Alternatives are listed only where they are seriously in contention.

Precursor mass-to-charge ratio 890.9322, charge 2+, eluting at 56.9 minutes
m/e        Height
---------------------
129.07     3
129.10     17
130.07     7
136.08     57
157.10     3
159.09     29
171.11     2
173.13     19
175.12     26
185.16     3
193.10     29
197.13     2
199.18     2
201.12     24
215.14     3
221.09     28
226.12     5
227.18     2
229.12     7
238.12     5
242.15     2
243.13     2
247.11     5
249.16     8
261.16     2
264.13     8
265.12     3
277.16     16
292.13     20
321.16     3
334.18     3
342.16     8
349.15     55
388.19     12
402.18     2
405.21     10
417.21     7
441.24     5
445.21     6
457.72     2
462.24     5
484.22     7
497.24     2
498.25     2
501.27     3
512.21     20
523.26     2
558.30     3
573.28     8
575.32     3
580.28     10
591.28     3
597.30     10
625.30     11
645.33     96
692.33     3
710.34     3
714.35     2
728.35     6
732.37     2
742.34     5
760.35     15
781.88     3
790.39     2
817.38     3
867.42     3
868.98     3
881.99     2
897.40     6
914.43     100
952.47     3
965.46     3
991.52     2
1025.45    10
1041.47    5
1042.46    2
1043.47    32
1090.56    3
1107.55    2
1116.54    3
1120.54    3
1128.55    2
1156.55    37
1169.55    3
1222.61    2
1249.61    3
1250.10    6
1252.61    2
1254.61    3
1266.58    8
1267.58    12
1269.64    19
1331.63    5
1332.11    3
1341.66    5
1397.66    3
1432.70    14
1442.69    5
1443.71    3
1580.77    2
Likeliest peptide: GYQYLLEPGDFRHW
Confidence: 99%
Alternative assignments: n/a
Mods: none
Cleavages seen: 11 of 13
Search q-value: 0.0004
Protein: Beta-crystallin B1 (CRYBB1, P53674)
Residues: 203-216
Organism: Homo sapiens
Precursor neutral mass: 1779.850 Da
Cleavage: one end was not made by the enzyme
Residues whose order the peaks leave open: G1-Y2, H13-W14
Assigned peaks: y7 914.43, y4 645.33, imm Y 136.08, b3 349.15, y9 1156.55, y8 1043.47, a2 193.10, imm W 159.09, b2 221.09, b4 512.21, int YQ 292.13, y10 1269.64, int YL 277.16, y5 760.35, y11 1432.70, b11-NH3 13C 1267.58, b5 625.30, a5 597.30, y8-H2O 1025.45, int QYL 405.21, b11-NH3 1266.58, int YQ-CO 264.13, y2 342.16, int PGDFR 573.28, int YL-CO 249.16, a4 484.22, y7-NH3 897.40, int FRH 441.24, y5-H2O 742.34, int LE-CO 215.14, y6 817.38, a3 321.16, b7 867.42, int LL 227.18, int LE 243.13, int LL-CO 199.18, y7++ 457.72, y10-NH3 1252.61, y3 498.25

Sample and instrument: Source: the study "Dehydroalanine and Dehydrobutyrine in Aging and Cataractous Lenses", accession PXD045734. Source species: Homo sapiens. Experimental condition: material: lens fiber cells; extract: urea-soluble fraction; lens region: inner nucleus. The proteins had been digested by trypsin. Instrument: Q Exactive; fragmentation: HCD.